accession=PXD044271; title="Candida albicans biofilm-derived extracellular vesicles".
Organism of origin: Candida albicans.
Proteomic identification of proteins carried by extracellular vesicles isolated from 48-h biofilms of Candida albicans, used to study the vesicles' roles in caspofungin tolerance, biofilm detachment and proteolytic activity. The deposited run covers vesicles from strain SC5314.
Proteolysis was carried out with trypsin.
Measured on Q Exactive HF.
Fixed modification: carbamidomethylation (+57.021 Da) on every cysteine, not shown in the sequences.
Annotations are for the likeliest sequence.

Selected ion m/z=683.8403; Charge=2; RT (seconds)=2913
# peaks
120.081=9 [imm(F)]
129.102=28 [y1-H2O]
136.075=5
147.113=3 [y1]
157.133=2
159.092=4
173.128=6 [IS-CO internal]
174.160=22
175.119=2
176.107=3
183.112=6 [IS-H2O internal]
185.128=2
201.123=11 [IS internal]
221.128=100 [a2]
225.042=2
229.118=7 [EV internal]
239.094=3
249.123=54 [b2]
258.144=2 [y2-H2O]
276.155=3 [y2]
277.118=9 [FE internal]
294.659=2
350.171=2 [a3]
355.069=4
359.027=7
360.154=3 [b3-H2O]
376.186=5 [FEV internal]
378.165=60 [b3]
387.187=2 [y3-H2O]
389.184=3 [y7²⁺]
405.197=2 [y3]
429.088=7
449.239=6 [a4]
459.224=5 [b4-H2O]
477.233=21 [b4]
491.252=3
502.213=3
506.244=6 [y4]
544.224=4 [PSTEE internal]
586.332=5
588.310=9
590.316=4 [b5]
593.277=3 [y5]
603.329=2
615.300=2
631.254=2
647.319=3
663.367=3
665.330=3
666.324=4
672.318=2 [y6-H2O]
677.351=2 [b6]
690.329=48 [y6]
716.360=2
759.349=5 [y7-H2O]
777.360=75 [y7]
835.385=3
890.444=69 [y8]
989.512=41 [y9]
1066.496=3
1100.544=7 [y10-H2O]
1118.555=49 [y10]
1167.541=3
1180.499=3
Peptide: TFEVISPSTEEK, probability 0.99
Mods: none
Error: -0.2 ppm
Share of listed intensity explained: 85%
Backbone bonds with an ion: 10 of 11
From protein: Aldehyde dehydrogenase (NAD(P)(+)) (ALD5, A0A1D8PGT5)
Position in protein: 40-51
Organism: Candida albicans
Observed mass: 1365.666 Da